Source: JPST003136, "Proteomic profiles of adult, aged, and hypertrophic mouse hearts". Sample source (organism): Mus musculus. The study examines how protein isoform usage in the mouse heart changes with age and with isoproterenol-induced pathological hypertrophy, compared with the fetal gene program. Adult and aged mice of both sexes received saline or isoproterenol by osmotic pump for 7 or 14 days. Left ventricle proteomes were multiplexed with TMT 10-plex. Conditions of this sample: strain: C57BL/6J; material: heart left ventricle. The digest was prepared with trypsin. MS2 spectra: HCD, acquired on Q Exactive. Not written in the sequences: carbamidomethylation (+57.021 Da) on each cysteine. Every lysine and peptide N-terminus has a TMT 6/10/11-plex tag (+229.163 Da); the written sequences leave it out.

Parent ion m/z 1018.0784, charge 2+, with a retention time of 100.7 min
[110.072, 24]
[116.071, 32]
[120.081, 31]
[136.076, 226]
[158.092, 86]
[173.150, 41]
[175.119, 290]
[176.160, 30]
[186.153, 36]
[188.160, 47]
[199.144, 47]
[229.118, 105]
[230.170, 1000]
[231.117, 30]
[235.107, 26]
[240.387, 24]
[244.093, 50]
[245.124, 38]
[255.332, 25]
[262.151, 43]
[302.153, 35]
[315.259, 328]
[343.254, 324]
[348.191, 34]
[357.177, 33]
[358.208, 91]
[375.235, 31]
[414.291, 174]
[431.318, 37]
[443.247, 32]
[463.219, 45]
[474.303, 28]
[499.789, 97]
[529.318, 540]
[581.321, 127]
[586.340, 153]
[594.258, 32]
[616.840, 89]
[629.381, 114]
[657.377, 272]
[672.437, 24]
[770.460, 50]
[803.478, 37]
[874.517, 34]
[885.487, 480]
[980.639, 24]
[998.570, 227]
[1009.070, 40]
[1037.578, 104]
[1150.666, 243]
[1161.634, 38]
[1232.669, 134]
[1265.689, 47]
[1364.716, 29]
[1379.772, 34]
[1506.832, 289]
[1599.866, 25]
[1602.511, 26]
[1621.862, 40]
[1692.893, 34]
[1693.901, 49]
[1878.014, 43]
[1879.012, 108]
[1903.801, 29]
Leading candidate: LADGAIDLYAMVVVLSR, 99%
Precursor mass error: +1.8 ppm
Cleavages seen: 15 of 16
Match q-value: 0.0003
Source protein: Very long-chain specific acyl-CoA dehydrogenase, mitochondrial (Acadvl, P50544)
Species: Mus musculus
Measured neutral mass: 2034.142 Da
Order not shown by the fragments: none
Ion assignments:
[110.072, 24] = unassigned
[116.071, 32] = unassigned
[120.081, 31] = unassigned
[136.076, 226] = imm Y
[158.092, 86] = y(1)-NH3
[173.150, 41] = unassigned
[175.119, 290] = y(1)
[176.160, 30] = unassigned
[186.153, 36] = unassigned
[188.160, 47] = unassigned
[199.144, 47] = internal VV
[229.118, 105] = internal ID
[230.170, 1000] = tag ion
[231.117, 30] = internal MV
[235.107, 26] = internal YA
[240.387, 24] = unassigned
[244.093, 50] = internal ADG
[245.124, 38] = y(2)-NH3
[255.332, 25] = unassigned
[262.151, 43] = y(2)
[302.153, 35] = internal AMV
[315.259, 328] = a(1)
[343.254, 324] = b(1)
[348.191, 34] = internal LYA
[357.177, 33] = internal DGAI
[358.208, 91] = y(3)-NH3
[375.235, 31] = y(3)
[414.291, 174] = b(2)
[431.318, 37] = unassigned
[443.247, 32] = unassigned
[463.219, 45] = internal DLYA
[474.303, 28] = y(4)
[499.789, 97] = unassigned
[529.318, 540] = b(3)
[581.321, 127] = unassigned
[586.340, 153] = b(4)
[594.258, 32] = unassigned
[616.840, 89] = unassigned
[629.381, 114] = a(5)
[657.377, 272] = b(5)
[672.437, 24] = y(6)
[770.460, 50] = b(6)
[803.478, 37] = y(7)
[874.517, 34] = y(8)
[885.487, 480] = b(7)
[980.639, 24] = unassigned
[998.570, 227] = b(8)
[1009.070, 40] = p-H2O^2
[1037.578, 104] = y(9)
[1150.666, 243] = y(10)
[1161.634, 38] = b(9)
[1232.669, 134] = b(10)
[1265.689, 47] = y(11)
[1364.716, 29] = unassigned
[1379.772, 34] = unassigned
[1506.832, 289] = y(14)
[1599.866, 25] = unassigned
[1602.511, 26] = unassigned
[1621.862, 40] = y(15)
[1692.893, 34] = y(16)
[1693.901, 49] = y(16) isotope
[1878.014, 43] = unassigned
[1879.012, 108] = unassigned
[1903.801, 29] = unassigned